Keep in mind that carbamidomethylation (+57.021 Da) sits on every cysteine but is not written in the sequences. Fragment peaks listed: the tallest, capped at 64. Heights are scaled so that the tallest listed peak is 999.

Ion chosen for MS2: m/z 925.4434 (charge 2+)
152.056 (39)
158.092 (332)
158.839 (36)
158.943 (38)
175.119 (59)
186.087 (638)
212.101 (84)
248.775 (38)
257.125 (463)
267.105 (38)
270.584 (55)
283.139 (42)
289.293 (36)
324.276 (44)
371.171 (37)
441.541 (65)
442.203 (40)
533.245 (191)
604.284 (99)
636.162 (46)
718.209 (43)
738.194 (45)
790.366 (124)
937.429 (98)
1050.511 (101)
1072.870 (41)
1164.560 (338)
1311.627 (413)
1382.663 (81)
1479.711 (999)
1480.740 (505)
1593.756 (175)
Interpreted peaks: 158.092 (a(2)) | 175.119 (y(1)) | 186.087 (b(2)) | 212.101 (internal NP) | 257.125 (b(3)) | 283.139 (internal ANP) | 371.171 (b(4)) | 533.245 (y(4)) | 604.284 (y(5)) | 790.366 (y(6)) | 937.429 (y(7)) | 1050.511 (y(8)) | 1164.560 (y(9)) | 1311.627 (y(10)) | 1382.663 (y(11)) | 1479.711 (y(12)) | 1593.756 (y(13))
Best hit: NAANPAFNLFWAGWDR (confidence 99%)
Modifications: none
Elemental formula: C87H116N24O22
Error: +1.4 ppm
Intensity explained: 79%
Backbone bonds with an ion: 12 of 15
Source protein: Protease 1 (P15636)
Residues: 326-341
Observed mass: 1848.872 Da

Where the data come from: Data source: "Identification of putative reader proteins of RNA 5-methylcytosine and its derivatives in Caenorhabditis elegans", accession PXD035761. The sample was obtained from Caenorhabditis elegans. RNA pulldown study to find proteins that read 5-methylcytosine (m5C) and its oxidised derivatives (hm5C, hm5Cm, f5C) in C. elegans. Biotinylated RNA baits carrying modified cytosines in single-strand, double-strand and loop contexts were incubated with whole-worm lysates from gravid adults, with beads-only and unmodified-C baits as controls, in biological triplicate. The sample: material: whole worm lysate, RNA bait pulldown; time: gravid adult; medium: NGM plates with E. coli HB101. The proteins underwent trypsin digestion. Measurements were performed with Q Exactive as the instrument. Note that fragments of known charge are reported as if singly charged.